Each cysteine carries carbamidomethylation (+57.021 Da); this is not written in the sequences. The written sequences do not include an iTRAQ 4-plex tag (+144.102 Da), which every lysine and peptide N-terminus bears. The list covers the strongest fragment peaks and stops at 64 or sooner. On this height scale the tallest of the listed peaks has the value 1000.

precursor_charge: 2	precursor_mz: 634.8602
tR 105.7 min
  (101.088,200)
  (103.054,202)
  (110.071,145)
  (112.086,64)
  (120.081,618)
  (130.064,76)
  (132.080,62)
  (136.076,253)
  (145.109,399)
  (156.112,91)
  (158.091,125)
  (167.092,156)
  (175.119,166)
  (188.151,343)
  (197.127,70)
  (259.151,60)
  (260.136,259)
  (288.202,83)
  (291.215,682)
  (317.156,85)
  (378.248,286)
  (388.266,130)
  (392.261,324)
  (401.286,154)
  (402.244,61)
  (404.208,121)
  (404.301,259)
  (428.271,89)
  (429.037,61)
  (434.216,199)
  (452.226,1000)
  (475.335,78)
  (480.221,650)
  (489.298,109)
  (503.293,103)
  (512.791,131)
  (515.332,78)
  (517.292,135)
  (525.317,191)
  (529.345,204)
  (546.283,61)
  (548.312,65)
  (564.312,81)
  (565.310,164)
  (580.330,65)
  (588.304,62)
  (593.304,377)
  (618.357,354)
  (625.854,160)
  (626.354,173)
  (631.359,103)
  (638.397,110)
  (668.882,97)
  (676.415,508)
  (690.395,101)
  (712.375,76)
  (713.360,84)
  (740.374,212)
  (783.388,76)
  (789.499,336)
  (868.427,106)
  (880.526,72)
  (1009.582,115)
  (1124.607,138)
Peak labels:
112.086,imm(R-NH3)
120.081,imm(F)
136.076,imm(Y)
145.109,cleaved tag
158.091,y1-NH3
175.119,y1
260.136,b1
288.202,y2
317.156,b2
401.286,y3
452.226,a3
480.221,b3
529.345,y4
565.310,a4
593.304,b4
625.854,precursor-H2O^2+
626.354,precursor-H2O^2+ 13C
676.415,y5
712.375,a5
740.374,b5
789.499,y6
868.427,b6
1009.582,y8
Interpretation: DGYLFQLLR 99%
Elemental formula: C57[13C]3H93N14[15N]O15
Calculated mass: 1267.7047 Da
Mass error: +0.9 ppm
Share of listed intensity explained: 52%
Bond coverage: 8 of 8
Protein: Histidine-rich glycoprotein (HRG, P04196)
Residues: 44-52
Taxon: Homo sapiens
Precursor neutral mass: 1267.706 Da
Order taken from the database: none

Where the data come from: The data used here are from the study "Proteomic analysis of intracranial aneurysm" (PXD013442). The biological material was derived from Homo sapiens. Conditions of this sample: material: brain vessel tissue; groups in itraq mix: control and three intracranial aneurysm subgroups (pooled). Proteins were cut into peptides with trypsin. Fragmentation was carried out by HCD, with LTQ Orbitrap as the instrument.